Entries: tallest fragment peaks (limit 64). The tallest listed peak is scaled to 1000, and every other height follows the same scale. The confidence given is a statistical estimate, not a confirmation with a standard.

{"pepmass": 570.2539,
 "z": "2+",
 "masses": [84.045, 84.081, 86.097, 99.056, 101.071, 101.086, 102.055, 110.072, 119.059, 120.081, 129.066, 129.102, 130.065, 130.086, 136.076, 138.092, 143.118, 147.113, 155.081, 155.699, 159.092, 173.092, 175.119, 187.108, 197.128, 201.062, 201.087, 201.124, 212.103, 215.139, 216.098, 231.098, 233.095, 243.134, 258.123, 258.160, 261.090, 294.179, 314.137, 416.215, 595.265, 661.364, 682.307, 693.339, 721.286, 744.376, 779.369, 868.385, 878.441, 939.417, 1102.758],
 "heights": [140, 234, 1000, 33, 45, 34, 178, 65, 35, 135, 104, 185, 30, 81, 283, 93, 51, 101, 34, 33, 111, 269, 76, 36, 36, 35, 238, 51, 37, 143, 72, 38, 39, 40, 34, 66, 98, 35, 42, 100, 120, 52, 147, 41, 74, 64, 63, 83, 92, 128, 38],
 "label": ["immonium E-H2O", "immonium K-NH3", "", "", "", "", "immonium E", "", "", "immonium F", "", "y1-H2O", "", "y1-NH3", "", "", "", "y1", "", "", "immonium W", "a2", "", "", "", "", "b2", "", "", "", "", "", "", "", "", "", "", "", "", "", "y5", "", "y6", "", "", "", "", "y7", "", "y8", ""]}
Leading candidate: AEAWSFDADK [very strong, 99%]
PTMs: none
Theoretical neutral mass: 1138.4931 Da
Mass error: +0.1 ppm
Matched intensity: 40%
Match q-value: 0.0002
Observed mass: 1138.493 Da
Order taken from the database: A1-E2, F6-D9

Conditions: Sample origin: Flavobacterium johnsoniae. Recorded for this sample: strain: CJ1827 (streptomycin-resistant derivative of ATCC 17061); material: cell lysate; medium: Casitone Yeast Extract (CYE); extract: anti-GFP co-immunoprecipitation after DSSO cross-linking. The protease here was trypsin. The instrument used was Q Exactive Plus. Where isotope peaks gave a fragment's charge, it was converted to its singly charged m/z.